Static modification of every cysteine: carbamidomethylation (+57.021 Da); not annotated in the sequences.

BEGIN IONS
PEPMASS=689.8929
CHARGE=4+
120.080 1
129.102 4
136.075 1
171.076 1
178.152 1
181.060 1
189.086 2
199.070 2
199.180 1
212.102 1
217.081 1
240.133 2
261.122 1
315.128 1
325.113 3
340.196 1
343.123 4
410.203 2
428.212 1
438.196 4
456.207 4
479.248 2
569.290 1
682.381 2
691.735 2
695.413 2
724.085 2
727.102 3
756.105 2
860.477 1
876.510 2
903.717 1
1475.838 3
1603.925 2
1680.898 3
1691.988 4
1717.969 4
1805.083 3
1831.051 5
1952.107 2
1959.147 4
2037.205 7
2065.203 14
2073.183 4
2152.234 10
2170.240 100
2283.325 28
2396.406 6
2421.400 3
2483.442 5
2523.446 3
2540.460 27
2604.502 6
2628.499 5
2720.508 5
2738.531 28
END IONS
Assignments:
- 479.248: y4
- 1475.838: y12
- 1603.925: y13 +K
- 1717.969: y14 +N
- 1831.051: y15 +L
- 1959.147: y16 +K
- 2073.183: y17 +N
- 691.735: y17+++
- 2170.240: y18 +P
- 724.085: y18+++
- 2283.325: y19 +L
- 2396.406: y20 +L
- 2483.442: y21 +S
- 2540.460: y22 +G
- 876.510: y23+++ +S
- 217.081: b2 +ES
- 2152.234: y18-H2O
- 2523.446: y22-NH3
- 199.070: b2-H2O
- 343.123: b4-H2O
- 456.207: b5-H2O
- 569.290: b6-H2O
- 189.086: a2
- 212.102: int(PN)
- 261.122: int(PY)
- 340.196: int(PNK)
- 695.413: int(PNKLNK)
- 120.080: imm. F
- 136.075: imm. Y
Best candidate: ESGSLLPNKLNKLLQRFPNKPYLS - 99%
Calculated mass: 2755.5385 Da; Precursor error: +1.5 ppm; Intensity explained: 68%; Bond coverage: 13 of 23; Precursor neutral mass: 2755.542 Da; Order taken from the database: L13-K20, P21-S24

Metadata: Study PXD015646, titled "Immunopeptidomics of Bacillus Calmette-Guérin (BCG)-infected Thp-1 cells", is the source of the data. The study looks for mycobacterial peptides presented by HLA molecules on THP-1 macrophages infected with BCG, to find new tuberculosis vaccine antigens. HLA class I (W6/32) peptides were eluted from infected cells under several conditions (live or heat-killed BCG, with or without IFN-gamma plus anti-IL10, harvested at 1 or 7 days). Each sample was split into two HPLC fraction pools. Recorded for this sample: organism: Homo sapiens infected with Mycobacterium bovis BCG; strain: THP-1; material: macrophage-like cells (PMA-differentiated); treatment: infection with BCG-GFP; extract: HLA class I-bound peptides (W6/32 immunoprecipitation); fraction: pooled even HPLC fractions. No enzymatic digestion preceded the measurement of these peptides. Acquisition instrument: Orbitrap Fusion Lumos.